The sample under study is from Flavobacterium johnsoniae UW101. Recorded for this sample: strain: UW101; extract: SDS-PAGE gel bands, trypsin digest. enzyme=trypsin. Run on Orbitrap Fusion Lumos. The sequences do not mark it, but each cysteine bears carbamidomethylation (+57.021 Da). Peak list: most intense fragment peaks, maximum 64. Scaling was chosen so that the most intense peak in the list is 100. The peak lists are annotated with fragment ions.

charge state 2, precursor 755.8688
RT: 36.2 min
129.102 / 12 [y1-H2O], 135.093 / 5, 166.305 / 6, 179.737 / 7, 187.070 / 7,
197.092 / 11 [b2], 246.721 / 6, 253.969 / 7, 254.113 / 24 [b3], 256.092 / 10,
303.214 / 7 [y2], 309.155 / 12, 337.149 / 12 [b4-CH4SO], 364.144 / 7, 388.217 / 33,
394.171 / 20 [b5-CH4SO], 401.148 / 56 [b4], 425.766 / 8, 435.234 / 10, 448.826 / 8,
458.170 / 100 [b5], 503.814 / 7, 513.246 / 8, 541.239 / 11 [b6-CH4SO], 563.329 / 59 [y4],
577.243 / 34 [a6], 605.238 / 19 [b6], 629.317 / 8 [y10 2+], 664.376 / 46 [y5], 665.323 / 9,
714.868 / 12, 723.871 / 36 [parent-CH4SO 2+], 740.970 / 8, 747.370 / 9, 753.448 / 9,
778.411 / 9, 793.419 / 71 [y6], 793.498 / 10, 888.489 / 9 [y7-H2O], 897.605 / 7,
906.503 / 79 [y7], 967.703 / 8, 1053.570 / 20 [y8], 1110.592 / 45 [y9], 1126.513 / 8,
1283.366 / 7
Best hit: VN(-nh3)GM(ox)GFIETPYRK - favoured
Observed mass: 1509.723 Da